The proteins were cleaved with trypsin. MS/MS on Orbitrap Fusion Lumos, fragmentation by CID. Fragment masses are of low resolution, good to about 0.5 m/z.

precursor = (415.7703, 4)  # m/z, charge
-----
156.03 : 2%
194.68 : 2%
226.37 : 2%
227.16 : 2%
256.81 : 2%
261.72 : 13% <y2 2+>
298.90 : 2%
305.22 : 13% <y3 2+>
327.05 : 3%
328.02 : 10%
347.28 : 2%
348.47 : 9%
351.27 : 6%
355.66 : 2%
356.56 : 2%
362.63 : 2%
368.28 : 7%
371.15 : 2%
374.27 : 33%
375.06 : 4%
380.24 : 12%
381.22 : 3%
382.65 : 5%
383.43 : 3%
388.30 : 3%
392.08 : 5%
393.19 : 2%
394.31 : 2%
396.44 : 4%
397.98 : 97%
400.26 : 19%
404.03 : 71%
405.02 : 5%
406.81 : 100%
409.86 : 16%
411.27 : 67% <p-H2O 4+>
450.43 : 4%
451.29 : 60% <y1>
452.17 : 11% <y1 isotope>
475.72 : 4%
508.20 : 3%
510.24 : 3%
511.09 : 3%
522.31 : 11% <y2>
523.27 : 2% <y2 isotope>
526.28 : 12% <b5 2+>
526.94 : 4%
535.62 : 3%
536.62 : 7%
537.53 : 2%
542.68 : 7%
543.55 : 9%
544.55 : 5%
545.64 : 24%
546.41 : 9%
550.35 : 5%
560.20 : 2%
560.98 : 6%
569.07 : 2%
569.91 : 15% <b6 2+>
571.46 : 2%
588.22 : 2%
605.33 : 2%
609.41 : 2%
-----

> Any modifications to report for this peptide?
Yes. Modification(s): a TMTpro tag on the N-terminus, a TMTpro tag on K1 and a TMTpro tag on K8.

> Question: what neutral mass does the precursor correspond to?
1659.052 Da, which is the difference m/z − 1.00728 multiplied by 4.

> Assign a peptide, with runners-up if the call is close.
* [TMTpro]-K[TMTpro]AAATSAK[TMTpro] [almost certain, 98%]

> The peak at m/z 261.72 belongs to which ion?
Peak at m/z 261.72, assigned y2 2+: the last 2 residues (AK), charge 2+.

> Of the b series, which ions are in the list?
b5 and b6.

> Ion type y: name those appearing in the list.
y1, y2 and y3.